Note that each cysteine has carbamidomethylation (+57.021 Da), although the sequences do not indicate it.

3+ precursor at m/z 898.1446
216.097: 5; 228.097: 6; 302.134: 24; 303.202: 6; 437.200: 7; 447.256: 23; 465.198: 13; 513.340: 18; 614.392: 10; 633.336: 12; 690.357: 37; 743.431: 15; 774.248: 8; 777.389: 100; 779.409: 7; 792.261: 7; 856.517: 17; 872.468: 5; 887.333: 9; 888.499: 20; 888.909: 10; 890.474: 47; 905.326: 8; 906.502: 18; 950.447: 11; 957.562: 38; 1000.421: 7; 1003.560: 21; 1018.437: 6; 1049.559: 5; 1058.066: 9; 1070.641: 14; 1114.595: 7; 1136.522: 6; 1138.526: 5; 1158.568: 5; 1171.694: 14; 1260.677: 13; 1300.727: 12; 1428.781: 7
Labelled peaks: 302.134 b3; 303.202 y3; 437.200 a4; 465.198 b4; 513.340 y5; 614.392 y6; 743.431 y7; 856.517 y8; 950.447 b8; 957.562 y9; 1049.559 y18-NH3²⁺; 1058.066 y18²⁺; 1070.641 y10; 1114.595 y19²⁺; 1136.522 b9; 1171.694 y11; 1260.677 y21²⁺; 1300.727 y12; 1428.781 y13
Sequence: TAEYIEKDWKQETITLETPLGVK [99%]
Modified residues: none
Elemental formula: C122H194N28O40
Intensity explained: 40%
Protein match: Nitrogenase molybdenum-iron protein beta chain (nifK, Q0RAV6)
Location: 310-332
Organism: Frankia alni

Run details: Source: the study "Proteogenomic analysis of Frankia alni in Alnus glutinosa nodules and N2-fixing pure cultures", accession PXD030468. Sample from Frankia alni. The sample: strain: ACN14a. The digest was prepared with trypsin. Instrument used: Q Exactive HF.